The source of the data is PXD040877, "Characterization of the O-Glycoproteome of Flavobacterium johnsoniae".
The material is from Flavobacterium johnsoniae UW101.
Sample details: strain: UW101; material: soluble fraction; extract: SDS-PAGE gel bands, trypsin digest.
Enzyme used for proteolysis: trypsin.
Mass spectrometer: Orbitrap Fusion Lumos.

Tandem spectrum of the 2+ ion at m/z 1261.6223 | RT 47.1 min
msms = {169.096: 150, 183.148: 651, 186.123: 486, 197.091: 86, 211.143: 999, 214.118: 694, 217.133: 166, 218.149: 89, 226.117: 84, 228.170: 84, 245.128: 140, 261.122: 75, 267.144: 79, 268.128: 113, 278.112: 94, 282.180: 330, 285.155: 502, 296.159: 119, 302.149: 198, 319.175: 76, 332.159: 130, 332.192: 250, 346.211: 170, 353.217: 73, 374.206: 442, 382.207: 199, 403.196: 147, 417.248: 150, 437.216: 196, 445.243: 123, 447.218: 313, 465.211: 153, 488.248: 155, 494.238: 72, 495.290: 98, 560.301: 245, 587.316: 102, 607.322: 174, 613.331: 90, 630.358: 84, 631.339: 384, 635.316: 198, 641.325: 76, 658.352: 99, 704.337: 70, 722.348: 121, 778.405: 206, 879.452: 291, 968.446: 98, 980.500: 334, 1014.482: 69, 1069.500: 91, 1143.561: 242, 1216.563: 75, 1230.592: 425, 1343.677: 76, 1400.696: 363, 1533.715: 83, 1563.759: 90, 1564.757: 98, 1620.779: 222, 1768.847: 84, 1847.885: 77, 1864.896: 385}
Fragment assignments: 218.149 (y2 +AK); 332.192 (y3 +N); 447.218 (y4 +D); 560.301 (y5 +L); 631.339 (y6 +A); 778.405 (y7 +F); 879.452 (y8 +T); 980.500 (y9 +T); 1143.561 (y10 +Y); 1230.592 (y11 +S); 1343.677 (y12 +L); 1400.696 (y13 +G); 1563.759 (y14 +Y); 1620.779 (y15 +G); 1864.896 (y17 +PF); 1014.482 (y18^2+ +Y); 214.118 (b2 +NV); 285.155 (b3 +A); 382.207 (b4 +P); 495.290 (b5 +L); 658.352 (b6 +Y); 613.331 (y6-H2O); 1847.885 (y17-NH3); 197.091 (b2-NH3); 267.144 (b3-H2O); 268.128 (b3-NH3); 641.325 (b6-NH3); 186.123 (a2); 630.358 (a6); 169.096 (internal AP); 183.148 (internal PL-CO); 211.143 (internal PL); 217.133 (internal PF-CO); 245.128 (internal PF); 261.122 (internal YP); 278.112 (internal GYG); 282.180 (internal APL); 302.149 (internal PFG); 374.206 (internal PLY); 445.243 (internal APLY); 465.211 (internal YPFG); 635.316 (internal PFGYGL); 1564.757 (y14 isotope)
ID: NVAPLYPFGYGLSYTTFALDNAK
Certainty: confident
Competing matches: none in contention
Modified residues: none | Elemental formula: C120H172N26O34 | Bonds covered: 19 of 22 | From protein: Candidate beta-glycosidase Glycoside hydrolase family 3 (Fjoh_0775, A5FLV3) | Organism: Flavobacterium johnsoniae | Measured neutral mass: 2521.230 Da | Order not shown by the fragments: N1-V2, P7-F8, A22-K23